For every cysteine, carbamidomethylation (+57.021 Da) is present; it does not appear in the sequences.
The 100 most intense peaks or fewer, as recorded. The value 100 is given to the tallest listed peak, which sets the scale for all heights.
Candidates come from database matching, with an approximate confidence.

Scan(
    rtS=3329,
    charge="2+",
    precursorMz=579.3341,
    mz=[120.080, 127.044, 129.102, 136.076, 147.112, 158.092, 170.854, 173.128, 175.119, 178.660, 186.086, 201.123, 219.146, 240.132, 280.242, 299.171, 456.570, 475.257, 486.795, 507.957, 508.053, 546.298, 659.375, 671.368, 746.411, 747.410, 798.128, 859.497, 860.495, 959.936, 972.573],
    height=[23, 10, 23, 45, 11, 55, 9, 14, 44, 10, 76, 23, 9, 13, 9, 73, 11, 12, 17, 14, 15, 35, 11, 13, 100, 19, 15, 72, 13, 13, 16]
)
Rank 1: NALLSLAKGDR
Estimated probability: 99%
Modifications: none; Chemical formula: C49H88N16O16; Calculated mass: 1156.6564 Da; Error: -2.4 ppm; Explained intensity: 70%; Backbone bonds with an ion: 7 of 10; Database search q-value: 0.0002; Protein match: Annexin A1 (ANXA1, P04083); Organism: Homo sapiens; Observed mass: 1156.654 Da; Stretches of unproven order: N1-A2, K8-D10
Ion assignments: 158.092 is a2, 173.128 is int LS-CO, 175.119 is y1, 186.086 is b2, 201.123 is int LS, 299.171 is b3, 475.257 is y4, 486.795 is y9²⁺, 546.298 is y5, 659.375 is y6, 746.411 is y7, 747.410 is y7 M+1, 859.497 is y8, 860.495 is y8 M+1, 972.573 is y9

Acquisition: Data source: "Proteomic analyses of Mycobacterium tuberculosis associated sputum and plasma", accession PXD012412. Organisms in this study: Mycobacterium tuberculosis and Homo sapiens. Sample details: extract: FASP tryptic digest. Peptides were produced with trypsin as the protease. MS instrument: Q Exactive | fragmentation: HCD.